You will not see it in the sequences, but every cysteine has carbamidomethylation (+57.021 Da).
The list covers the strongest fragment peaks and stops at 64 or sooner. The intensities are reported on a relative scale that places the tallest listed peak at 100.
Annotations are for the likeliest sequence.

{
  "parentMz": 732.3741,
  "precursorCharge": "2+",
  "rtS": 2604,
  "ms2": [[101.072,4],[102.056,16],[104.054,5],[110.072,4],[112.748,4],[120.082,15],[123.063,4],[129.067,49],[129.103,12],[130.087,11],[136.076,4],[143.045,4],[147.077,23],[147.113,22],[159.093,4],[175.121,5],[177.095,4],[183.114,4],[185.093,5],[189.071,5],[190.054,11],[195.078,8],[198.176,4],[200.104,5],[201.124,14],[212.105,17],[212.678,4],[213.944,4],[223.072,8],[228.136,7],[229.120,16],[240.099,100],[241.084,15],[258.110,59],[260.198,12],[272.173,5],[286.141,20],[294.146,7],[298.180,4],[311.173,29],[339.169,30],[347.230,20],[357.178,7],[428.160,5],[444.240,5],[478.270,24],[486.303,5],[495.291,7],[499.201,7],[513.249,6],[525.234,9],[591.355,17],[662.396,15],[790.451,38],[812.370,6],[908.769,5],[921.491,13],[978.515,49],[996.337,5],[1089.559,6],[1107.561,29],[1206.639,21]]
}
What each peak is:
y1+ +K	147.11
y2+ +I	260.20
y3+ +S	347.23
y4+ +M	478.27
y5+ +L	591.36
y6+ +A	662.40
y8+ +GA	790.45
y9+ +M	921.49
y10+ +G	978.52
y11+ +E	1107.56
b2+ +EQ	258.11
b3+ +V	357.18
y1-H2O+	129.10
y1-NH3+	130.09
b2-H2O+	240.10
b2-NH3+	241.08
b3-H2O+	339.17
b5-H2O+	525.23
a1+	102.06
int GA	129.07
int SI-H2O	183.11
int GM	189.07
int GAA	200.10
int SI	201.12
int QV	228.14
int VE	229.12
int VEG	286.14
immonium Q	101.07
immonium M	104.05
What it could be:
1. EQVEGMGAALMSIK: 99%
Modified residues: none; Formula: C61H106N16O21S2; Theoretical neutral mass: 1462.7160 Da; Precursor error: +12.1 ppm; Share of listed intensity explained: 71%; Backbone bonds with an ion: 11 of 13; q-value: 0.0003; Protein's organism: Influenza B

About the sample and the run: Organisms in this study: Influenza B virus and Influenza B virus (B/Yamanashi/61/2008). The sample: strain: B/Yamanashi/61/2008; extract: in-gel tryptic digest. Protein cleavage by trypsin. The peptides were measured on Q Exactive.